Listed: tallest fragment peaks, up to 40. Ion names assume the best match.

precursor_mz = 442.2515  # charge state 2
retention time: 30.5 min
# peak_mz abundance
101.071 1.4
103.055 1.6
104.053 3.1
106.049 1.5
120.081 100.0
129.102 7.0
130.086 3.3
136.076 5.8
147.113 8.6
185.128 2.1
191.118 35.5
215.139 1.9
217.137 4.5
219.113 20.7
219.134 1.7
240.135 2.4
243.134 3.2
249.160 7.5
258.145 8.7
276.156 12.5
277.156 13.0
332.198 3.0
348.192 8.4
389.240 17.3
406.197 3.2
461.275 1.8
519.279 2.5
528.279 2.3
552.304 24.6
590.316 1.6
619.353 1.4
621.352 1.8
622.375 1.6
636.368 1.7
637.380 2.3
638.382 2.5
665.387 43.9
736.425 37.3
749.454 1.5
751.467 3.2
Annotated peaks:
mz,ion
147.113,y1 +K
276.156,y2 +E
389.240,y3 +L
552.304,y4 +Y
665.387,y5 +L
736.425,y6 +A
219.113,b2 +FA
332.198,b3 +L
129.102,y1-H2O
130.086,y1-NH3
258.145,y2-H2O
191.118,a2
185.128,AL internal
215.139,LE-CO internal
243.134,LE internal
249.160,LY-CO internal
277.156,LY internal
348.192,ALY internal
406.197,YLE internal
461.275,ALYL internal
519.279,LYLE internal
120.081,immonium F
136.076,immonium Y
Candidates:
- FALYLEK, probability 99%
Modifications: none
Monoisotopic mass: 882.4851 Da
Share of listed intensity explained: 91%
Bonds covered: 6 of 6
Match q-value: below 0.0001
Organism: Cellulophaga lytica
Observed mass: 882.488 Da
Order taken from the database: none

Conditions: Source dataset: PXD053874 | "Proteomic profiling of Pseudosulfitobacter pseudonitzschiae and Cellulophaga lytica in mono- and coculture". The study's record names Cellulophaga lytica and Pseudosulfitobacter pseudonitzschiae. Experimental condition: material: cells from agar colonies; medium: RMAR agar (1.2% agar). Enzyme: trypsin. MS/MS on Orbitrap Exploris 480, fragmentation by HCD.